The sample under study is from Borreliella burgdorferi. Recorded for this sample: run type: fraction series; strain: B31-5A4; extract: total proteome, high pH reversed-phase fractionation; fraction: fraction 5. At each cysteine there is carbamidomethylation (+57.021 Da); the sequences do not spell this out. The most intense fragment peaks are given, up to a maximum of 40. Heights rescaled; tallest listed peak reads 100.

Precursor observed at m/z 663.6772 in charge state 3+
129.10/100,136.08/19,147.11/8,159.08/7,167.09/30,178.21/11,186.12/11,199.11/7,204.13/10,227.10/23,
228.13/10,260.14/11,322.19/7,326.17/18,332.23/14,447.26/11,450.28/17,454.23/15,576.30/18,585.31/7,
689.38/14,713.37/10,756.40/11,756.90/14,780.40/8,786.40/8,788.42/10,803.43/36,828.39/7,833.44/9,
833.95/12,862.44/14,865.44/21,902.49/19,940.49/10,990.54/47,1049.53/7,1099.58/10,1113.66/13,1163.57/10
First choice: KMPEVQLNM(+15.99)VNIEDKGK (99%)
Modifications: oxidation on M9 | Formula: C84H145N23O28S2 | Intensity explained: 60% | Bonds covered: 13 of 16
Fragment assignments: 129.10 y1-H2O, 147.11 y1, 186.12 y2-H2O, 204.13 y2, 260.14 b2, 326.17 internal-PEV, 332.23 y3, 447.26 y4, 454.23 internal-PEVQ, 576.30 y5, 585.31 b5, 689.38 y6, 713.37 b6, 786.40 y7-NH3, 803.43 y7, 833.44 y15-CH4SO 2+, 833.95 y15-CH4SO 2+ isotope, 865.44 y15 2+, 902.49 y8, 940.49 b8, 1049.53 y9, 1099.58 y10-CH4SO, 1163.57 y10